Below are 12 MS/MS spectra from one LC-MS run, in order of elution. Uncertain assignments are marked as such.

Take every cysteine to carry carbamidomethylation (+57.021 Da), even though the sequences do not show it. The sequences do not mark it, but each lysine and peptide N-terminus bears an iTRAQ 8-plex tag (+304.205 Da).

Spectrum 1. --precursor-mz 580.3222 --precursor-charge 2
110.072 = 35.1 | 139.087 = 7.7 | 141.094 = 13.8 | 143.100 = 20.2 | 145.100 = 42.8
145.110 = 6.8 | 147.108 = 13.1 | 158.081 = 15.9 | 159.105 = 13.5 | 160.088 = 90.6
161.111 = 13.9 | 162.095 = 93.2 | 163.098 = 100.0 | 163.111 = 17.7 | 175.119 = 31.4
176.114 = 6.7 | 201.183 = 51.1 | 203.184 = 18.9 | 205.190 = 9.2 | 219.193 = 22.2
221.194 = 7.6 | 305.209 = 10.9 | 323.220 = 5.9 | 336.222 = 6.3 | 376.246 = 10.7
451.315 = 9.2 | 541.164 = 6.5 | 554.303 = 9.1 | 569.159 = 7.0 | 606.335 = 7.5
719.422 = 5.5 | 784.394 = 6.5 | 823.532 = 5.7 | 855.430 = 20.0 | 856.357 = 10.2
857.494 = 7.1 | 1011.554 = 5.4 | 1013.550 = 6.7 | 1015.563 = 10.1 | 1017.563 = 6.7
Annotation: 175.119 [y1 +R] | 554.303 [y4 +LHE] | 784.394 [y6 +TE] | 376.246 [b1 +A] | 606.335 [b3 +TE] | 719.422 [b4 +L] | 110.072 [imm(H)]
Sequences that fit:
* ATELHER (prob. 0.45)

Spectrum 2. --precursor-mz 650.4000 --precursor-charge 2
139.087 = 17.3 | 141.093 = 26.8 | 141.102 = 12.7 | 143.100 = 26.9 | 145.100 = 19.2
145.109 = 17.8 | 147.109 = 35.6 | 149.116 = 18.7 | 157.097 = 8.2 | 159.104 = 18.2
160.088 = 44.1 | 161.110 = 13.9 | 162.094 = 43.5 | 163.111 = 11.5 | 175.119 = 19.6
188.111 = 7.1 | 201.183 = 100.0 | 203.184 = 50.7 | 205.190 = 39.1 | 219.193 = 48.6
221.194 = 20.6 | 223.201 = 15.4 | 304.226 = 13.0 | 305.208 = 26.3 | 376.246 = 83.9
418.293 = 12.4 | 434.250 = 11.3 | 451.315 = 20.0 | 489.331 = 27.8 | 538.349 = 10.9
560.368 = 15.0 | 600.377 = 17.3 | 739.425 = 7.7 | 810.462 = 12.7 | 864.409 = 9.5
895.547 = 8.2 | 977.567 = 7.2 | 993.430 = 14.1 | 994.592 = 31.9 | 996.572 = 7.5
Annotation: 451.315 [y1 +K] | 538.349 [y2 +S] | 739.425 [y4 +SN] | 810.462 [y5 +A] | 376.246 [b1 +A] | 489.331 [b2 +I] | 560.368 [b3 +A] | 305.208 [intact tag]
Sequences that fit:
* AIASNSK at M+1 (prob. 0.98)
Mods: only the fixed ones
Intensity explained: 21%
Bond coverage: 5 of 6
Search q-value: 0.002

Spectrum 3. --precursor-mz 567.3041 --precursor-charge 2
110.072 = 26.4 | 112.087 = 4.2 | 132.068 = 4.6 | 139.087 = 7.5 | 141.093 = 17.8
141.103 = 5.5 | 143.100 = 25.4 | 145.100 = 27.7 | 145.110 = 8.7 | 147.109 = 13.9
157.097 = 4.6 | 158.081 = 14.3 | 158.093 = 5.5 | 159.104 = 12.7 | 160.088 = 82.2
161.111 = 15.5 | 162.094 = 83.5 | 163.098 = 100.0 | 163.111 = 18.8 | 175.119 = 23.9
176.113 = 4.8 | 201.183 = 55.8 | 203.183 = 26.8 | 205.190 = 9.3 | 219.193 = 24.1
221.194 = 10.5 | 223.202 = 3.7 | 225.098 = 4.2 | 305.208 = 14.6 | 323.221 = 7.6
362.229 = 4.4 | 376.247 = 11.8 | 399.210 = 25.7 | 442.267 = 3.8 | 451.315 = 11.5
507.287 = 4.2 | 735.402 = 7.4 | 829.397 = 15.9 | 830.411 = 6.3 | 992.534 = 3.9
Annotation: -
Sequences that fit: unidentified

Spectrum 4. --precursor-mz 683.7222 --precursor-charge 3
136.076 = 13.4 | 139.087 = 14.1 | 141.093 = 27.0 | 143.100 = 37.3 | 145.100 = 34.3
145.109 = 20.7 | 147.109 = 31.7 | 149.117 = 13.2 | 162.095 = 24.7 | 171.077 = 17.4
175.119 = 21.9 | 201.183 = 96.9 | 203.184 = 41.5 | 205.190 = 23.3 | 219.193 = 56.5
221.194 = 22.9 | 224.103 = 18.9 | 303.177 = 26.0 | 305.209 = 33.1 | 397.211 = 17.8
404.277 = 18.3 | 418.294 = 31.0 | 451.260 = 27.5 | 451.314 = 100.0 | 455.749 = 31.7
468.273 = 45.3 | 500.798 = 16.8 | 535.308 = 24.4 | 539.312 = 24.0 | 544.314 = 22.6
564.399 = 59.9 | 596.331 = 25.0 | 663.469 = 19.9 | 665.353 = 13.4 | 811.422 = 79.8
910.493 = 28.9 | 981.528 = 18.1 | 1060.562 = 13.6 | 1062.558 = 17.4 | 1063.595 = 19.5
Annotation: 451.314 [y1 +K] | 564.399 [y2 +L] | 663.469 [y3 +V] | 468.273 [b1 +Y] | 539.312 [b2 +A] | 596.331 [b3 +G] | 811.422 [b5 +SQ] | 910.493 [b6 +V] | 981.528 [b7 +A] | 665.353 [b4-H2O] | 136.076 [imm(Y)] | 305.209 [intact tag]
Sequences that fit:
* YAGSQVASTSEVLK at M+1 (prob. 0.99)
Mods: only the fixed ones
Intensity explained: 37%
Bond coverage: 9 of 13
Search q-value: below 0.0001

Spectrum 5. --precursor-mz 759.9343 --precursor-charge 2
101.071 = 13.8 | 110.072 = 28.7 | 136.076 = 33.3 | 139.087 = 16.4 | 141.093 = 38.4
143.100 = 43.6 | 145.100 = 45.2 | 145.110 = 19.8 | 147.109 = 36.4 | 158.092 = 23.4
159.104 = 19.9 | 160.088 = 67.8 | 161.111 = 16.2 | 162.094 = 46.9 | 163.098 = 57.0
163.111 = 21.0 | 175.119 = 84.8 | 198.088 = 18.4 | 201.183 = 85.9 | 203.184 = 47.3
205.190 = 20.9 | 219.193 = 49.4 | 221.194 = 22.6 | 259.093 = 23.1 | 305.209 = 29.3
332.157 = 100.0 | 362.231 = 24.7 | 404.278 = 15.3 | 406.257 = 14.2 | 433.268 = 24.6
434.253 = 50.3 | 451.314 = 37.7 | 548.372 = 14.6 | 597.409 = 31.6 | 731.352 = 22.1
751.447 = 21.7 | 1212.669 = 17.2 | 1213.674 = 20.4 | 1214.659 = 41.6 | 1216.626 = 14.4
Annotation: 175.119 [y1 +R] | 597.409 [y5] | 406.257 [b1 +T] | 158.092 [y1-NH3] | 548.372 [a3]
Sequences that fit:
* TVAACN[+0.9840]LPIVR (prob. 0.50)

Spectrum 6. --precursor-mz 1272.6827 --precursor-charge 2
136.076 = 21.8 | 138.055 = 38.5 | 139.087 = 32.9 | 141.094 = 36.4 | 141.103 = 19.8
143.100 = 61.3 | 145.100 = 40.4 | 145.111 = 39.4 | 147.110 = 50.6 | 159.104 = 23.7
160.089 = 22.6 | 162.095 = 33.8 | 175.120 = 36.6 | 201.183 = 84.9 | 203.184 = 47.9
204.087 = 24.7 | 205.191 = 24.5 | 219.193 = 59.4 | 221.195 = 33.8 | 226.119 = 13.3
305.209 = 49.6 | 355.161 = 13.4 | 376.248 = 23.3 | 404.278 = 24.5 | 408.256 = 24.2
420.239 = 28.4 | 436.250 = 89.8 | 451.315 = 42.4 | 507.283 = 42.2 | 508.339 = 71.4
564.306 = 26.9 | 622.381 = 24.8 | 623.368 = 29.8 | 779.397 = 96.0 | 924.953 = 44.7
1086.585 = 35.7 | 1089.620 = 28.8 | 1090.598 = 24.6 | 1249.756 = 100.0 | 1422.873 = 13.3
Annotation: 451.315 [y1 +K] | 508.339 [y2 +G] | 622.381 [y3 +N] | 1089.620 [y7] | 436.250 [b1 +M] | 507.283 [b2 +A] | 564.306 [b3 +G] | 779.397 [b5 +TN] | 408.256 [a1] | 355.161 [internal PQE] | 136.076 [imm(Y)] | 305.209 [intact tag]
Sequences that fit:
* MAGTNPYTTITPQEINGK (prob. 0.90)
Mods: only the fixed ones
Intensity explained: 34%
Bond coverage: 8 of 17
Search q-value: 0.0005

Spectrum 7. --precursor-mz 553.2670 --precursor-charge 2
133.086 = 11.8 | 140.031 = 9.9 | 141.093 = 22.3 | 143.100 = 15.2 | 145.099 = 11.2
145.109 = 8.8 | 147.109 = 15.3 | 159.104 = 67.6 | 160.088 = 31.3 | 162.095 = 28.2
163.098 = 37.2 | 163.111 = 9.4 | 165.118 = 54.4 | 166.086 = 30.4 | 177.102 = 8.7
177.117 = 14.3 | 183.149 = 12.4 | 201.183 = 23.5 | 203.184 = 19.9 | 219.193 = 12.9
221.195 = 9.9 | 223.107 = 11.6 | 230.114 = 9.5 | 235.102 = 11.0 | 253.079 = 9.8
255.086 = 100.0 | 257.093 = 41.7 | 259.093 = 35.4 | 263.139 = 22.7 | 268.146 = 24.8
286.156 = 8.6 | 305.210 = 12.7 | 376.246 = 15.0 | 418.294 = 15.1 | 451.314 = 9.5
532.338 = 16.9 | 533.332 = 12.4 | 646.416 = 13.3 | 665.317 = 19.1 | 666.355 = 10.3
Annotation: -
Sequences that fit: no reliable match

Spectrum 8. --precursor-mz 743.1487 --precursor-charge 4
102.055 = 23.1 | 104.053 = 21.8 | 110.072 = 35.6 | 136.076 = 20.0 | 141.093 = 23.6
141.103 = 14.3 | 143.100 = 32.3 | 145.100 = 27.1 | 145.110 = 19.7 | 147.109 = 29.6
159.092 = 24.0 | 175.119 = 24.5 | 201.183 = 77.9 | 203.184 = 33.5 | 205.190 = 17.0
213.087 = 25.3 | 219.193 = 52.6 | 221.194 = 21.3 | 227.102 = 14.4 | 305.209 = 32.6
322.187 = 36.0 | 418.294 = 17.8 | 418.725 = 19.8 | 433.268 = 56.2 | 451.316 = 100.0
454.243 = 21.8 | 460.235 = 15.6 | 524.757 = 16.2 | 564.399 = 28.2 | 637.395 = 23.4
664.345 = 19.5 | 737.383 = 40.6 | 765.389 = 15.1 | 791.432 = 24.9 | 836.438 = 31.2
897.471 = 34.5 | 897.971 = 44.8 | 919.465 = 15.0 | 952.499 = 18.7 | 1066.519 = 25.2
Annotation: 451.316 [y1 +K] | 564.399 [y2 +I] | 664.345 [b3 +TEE] | 765.389 [b4 +T] | 836.438 [b5 +A] | 1066.519 [b7 +TE] | 919.465 [b6-H2O] | 102.055 [imm(E)] | 104.053 [imm(M)] | 110.072 [imm(H)] | 305.209 [intact tag]
Sequences that fit:
* TEETATEMLTSELQTQAHVIK at M+1 (prob. 0.90)
Mods: only the fixed ones
Intensity explained: 30%
Bond coverage: 6 of 20
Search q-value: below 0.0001

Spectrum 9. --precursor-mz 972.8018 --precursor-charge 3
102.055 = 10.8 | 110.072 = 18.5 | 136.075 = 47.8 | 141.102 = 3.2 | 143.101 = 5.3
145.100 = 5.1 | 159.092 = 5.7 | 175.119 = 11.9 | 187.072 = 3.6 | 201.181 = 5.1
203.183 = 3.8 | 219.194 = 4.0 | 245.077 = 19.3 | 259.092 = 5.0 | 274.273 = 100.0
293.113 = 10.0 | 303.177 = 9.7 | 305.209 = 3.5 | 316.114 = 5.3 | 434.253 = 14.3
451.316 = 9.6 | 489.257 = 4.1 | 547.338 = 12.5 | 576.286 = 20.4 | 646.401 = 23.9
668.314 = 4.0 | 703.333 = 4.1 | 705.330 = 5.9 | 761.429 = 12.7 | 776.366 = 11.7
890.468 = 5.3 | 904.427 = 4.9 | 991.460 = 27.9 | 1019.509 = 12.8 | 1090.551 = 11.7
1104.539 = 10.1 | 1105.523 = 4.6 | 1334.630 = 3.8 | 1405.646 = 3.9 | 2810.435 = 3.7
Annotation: 175.119 [y1 +R] | 303.177 [y2 +Q] | 489.257 [y3 +W] | 576.286 [y4 +S] | 705.330 [y5 +E] | 776.366 [y6 +A] | 904.427 [y7 +Q] | 991.460 [y8 +S] | 1104.539 [y9 +L] | 434.253 [b1 +E] | 547.338 [b2 +L] | 646.401 [b3 +V] | 761.429 [b4 +D] | 890.468 [b5 +E] | 1019.509 [b6 +E] | 1090.551 [b7 +A] | 1334.630 [b9 +DE] | 1405.646 [b10 +A] | 187.072 [internal AD] | 245.077 [internal DE] | 259.092 [internal EE] | 293.113 [internal YE] | 316.114 [internal EAD] | 102.055 [imm(E)] | 136.075 [imm(Y)] | 159.092 [imm(W)] | 305.209 [intact tag]
Sequences that fit:
* ELVDEEADEAYELLSQAESWQR at M+2 (prob. 0.99)
Mods: only the fixed ones
Intensity explained: 65%
Bond coverage: 18 of 21
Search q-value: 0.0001

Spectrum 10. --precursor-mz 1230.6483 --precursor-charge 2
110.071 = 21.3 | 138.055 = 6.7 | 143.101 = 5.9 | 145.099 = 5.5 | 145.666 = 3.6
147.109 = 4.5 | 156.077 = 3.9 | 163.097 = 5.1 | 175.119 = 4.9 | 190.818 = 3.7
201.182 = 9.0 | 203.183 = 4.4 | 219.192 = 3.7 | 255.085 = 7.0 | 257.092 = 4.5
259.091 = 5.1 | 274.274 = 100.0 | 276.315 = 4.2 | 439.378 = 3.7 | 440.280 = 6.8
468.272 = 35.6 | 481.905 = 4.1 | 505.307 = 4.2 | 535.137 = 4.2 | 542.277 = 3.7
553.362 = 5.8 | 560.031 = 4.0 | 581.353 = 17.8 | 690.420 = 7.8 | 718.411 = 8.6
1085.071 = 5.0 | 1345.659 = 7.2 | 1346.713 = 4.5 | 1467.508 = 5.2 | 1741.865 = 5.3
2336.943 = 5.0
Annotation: 175.119 [y1 +R] | 1345.659 [y11] | 1741.865 [y15] | 468.272 [b1 +Y] | 581.353 [b2 +L] | 718.411 [b3 +H] | 440.280 [a1] | 553.362 [a2] | 690.420 [a3] | 110.071 [imm(H)]
Sequences that fit:
* YLHPEGLPSDYTISFLFR at M+1 (prob. 0.85)
Mods: only the fixed ones
Intensity explained: 35%
Bond coverage: 5 of 17
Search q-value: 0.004

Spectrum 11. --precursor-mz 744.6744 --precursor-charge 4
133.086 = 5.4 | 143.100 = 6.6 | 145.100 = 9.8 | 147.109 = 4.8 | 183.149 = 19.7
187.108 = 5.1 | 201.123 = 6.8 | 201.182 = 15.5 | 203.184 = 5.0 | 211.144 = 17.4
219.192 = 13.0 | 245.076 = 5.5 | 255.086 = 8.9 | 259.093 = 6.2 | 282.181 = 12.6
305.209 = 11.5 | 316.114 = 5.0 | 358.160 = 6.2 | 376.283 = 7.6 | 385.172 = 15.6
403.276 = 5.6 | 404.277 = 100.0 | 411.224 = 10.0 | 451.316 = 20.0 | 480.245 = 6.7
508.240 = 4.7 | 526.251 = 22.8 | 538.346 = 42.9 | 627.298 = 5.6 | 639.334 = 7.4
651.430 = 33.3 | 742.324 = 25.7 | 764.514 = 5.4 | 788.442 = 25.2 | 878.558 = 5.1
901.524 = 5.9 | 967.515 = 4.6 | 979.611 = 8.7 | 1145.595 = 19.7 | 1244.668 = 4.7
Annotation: 451.316 [y1 +K] | 538.346 [y2 +S] | 651.430 [y3 +L] | 764.514 [y4 +I] | 878.558 [y5 +N] | 979.611 [y6 +T] | 404.277 [b1 +V] | 788.442 [b5] | 901.524 [b6 +L] | 1145.595 [b8 +ED] | 1244.668 [b9 +V] | 376.283 [a1] | 183.149 [internal LP-CO] | 201.123 [internal LS] | 211.144 [internal LP] | 245.076 [internal ED] | 282.181 [internal PLA] | 316.114 [internal AED] | 358.160 [internal DLE] | 385.172 [internal PTAD] | 411.224 [internal PLAE] | 526.251 [internal PLAED] | 627.298 [internal PTADLE] | 639.334 [internal PLAEDI] | 305.209 [intact tag]
Sequences that fit:
* VPTADLEDVLPLAEDITNILSK at M+1 (prob. 0.99)
Mods: only the fixed ones
Intensity explained: 77%
Bond coverage: 11 of 21
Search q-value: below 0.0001

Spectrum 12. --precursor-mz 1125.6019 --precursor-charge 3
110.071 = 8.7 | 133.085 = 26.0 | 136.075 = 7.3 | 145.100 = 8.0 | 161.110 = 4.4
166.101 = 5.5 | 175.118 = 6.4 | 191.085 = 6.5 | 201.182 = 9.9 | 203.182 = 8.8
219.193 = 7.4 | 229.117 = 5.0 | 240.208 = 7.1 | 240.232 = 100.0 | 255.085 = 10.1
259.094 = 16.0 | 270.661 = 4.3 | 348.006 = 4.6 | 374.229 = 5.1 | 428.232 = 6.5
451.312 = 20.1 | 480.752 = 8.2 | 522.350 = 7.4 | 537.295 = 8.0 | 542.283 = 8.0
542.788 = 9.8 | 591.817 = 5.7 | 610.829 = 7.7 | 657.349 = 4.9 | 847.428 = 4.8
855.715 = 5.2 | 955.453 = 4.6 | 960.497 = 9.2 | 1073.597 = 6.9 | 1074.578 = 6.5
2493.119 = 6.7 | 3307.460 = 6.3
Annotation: 451.312 [y1 +K] | 522.350 [y2 +A] | 847.428 [b5] | 960.497 [b6 +L] | 1073.597 [b7 +L] | 374.229 [y4-NH3²⁺]
Sequences that fit:
* CGPIDLLFVLDSSESIGLQN[+0.9840]FEIAK (prob. 0.25)
* CGPIDLLFVLDSSESIGLQNFEIAK at M+1 (prob. 0.20)
* CGPIDLLFVLDSSESIGLQ[+0.9840]NFEIAK (prob. 0.15)
A deamidated peptide is hard to tell from a heavier isotope of the unmodified one.

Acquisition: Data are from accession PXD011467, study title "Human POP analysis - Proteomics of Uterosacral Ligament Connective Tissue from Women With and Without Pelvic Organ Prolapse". Taxonomy: Homo sapiens. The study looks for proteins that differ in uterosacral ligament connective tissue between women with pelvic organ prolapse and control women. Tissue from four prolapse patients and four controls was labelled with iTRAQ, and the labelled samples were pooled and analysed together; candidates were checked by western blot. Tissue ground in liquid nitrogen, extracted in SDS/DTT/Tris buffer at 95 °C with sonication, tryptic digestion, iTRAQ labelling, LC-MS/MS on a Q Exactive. Experimental condition: material: uterosacral ligament connective tissue. Enzymatic digestion was performed using trypsin. Analysis was carried out on Q Exactive.